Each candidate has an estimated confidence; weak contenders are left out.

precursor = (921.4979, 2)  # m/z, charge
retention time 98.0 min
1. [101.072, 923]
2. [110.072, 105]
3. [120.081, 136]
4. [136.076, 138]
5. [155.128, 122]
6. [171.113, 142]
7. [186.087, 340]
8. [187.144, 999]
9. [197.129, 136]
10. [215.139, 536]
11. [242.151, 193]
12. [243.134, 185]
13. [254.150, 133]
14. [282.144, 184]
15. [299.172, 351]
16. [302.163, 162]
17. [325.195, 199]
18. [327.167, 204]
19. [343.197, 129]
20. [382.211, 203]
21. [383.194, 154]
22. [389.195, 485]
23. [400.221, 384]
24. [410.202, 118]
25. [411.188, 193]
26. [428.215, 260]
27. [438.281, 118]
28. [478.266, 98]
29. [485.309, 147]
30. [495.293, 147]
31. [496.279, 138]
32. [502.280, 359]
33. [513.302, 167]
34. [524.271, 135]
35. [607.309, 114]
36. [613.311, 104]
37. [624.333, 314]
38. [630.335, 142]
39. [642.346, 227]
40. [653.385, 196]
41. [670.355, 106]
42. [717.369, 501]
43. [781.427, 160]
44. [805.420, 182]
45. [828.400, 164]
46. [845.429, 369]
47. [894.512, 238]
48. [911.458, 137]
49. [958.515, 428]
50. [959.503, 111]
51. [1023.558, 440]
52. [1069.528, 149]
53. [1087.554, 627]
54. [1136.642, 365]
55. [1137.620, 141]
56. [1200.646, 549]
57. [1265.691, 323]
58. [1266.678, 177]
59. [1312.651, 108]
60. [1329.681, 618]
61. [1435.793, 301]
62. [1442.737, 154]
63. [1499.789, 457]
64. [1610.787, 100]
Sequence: TLQGLEIELQSQLSM[+15.9949]K[+8.0142] (medium); else TIQGLEIELQSQLSM[+15.9949]K[+8.0142] (very low)
The sequence fits with Ile and with Leu.
Measured neutral mass: 1840.981 Da
Peak identities (best match): 101.072 is imm Q | 155.128 is y1 | 171.113 is GL internal | 186.087 is QG internal | 187.144 is a2 | 197.129 is b2-H2O | 215.139 is b2 | 242.151 is LQ internal | 243.134 is LE internal | 299.172 is LQG internal | 302.163 is y2 | 325.195 is y3-CH4SO | 343.197 is b3 | 382.211 is b4-H2O | 383.194 is b4-NH3 | 389.195 is y3 | 400.221 is b4 | 428.215 is QGLE internal | 438.281 is y4-CH4SO | 485.309 is a5 | 495.293 is b5-H2O | 496.279 is b5-NH3 | 502.280 is y4 | 513.302 is b5 | 613.311 is y5-NH3 | 624.333 is b6-H2O | 630.335 is y5 | 642.346 is b6 | 717.369 is y6 | 781.427 is y7-CH4SO | 805.420 is y14-H2O++ | 828.400 is y7-NH3 | 845.429 is y7 | 894.512 is y8-CH4SO | 958.515 is y8 | 1023.558 is y9-CH4SO | 1087.554 is y9 | 1136.642 is y10-CH4SO | 1200.646 is y10 | 1265.691 is y11-CH4SO | 1312.651 is y11-NH3 | 1329.681 is y11 | 1435.793 is b13-H2O | 1499.789 is y13

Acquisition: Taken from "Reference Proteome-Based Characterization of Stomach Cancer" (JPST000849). Sample source (organism): Homo sapiens. Digestion protease: trypsin. Spectra were recorded on Q Exactive using HCD fragmentation.